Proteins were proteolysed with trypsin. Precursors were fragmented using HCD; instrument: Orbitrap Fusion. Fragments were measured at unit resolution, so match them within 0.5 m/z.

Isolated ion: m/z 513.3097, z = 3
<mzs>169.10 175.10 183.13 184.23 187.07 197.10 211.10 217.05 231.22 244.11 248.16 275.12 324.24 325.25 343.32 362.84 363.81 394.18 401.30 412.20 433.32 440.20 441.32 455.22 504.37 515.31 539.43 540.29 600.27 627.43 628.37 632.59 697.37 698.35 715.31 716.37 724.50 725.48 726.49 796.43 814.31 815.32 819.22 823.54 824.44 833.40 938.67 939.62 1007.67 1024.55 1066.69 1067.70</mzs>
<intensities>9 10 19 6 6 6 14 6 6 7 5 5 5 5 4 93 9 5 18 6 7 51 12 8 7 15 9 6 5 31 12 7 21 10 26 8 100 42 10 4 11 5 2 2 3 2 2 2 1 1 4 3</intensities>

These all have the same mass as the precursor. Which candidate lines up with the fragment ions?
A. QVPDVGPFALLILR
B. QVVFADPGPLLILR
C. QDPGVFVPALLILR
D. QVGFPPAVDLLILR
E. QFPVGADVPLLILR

E, i.e. QFPVGADVPLLILR.

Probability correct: 0.99
Peak assignments:
y1	175.10
a2	248.16
y6++	362.84
y3	401.30
y7++	412.20
b4-NH3	455.22
b6	600.27
y5	627.43
y5 iso1	628.37
b7-H2O or y13-NH3++	697.37
b7	715.31
b7 iso1	716.37
y6	724.50
y6 iso1	725.48
b8-H2O	796.43
b8	814.31
b8 iso1	815.32
y7	823.54
y8	938.67
b10	1024.55
y10	1066.69
y10 iso1	1067.70